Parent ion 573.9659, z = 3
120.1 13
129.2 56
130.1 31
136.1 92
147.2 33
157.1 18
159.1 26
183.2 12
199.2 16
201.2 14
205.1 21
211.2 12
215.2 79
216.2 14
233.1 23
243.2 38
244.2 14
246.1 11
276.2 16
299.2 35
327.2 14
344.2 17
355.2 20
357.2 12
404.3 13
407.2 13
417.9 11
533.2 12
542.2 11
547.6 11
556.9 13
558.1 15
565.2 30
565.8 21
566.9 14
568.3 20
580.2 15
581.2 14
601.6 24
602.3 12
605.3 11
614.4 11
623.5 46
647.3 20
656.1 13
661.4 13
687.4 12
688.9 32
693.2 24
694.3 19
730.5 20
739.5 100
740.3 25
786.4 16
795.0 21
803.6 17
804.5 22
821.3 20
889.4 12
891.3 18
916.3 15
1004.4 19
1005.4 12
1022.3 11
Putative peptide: LETMLQDLEKDKEK 0.99
PTMs: none
Precursor error: -0.1 ppm
Interpreted peaks: y1 = 147.2 | y2 = 276.2 | y3 = 404.3 | y5 = 647.3 | y7 = 889.4 | y8 = 1004.4 | y10^2+ = 623.5 | y11^2+ = 688.9 | y12^2+ = 739.5 | b2 = 243.2 | b3 = 344.2 | b10^2+ = 601.6 | y1-H2O = 129.2 | a2 = 215.2 | prec-H2O^3+ = 568.3 | y8 isotope = 1005.4

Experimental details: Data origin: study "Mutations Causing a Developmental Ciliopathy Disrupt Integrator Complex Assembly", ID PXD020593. Species listed for the study: Drosophila melanogaster and Homo sapiens. Recorded for this sample: strain: S2. Protease: trypsin. Run on Orbitrap Fusion. Fragment m/z values are accurate only to about 0.5.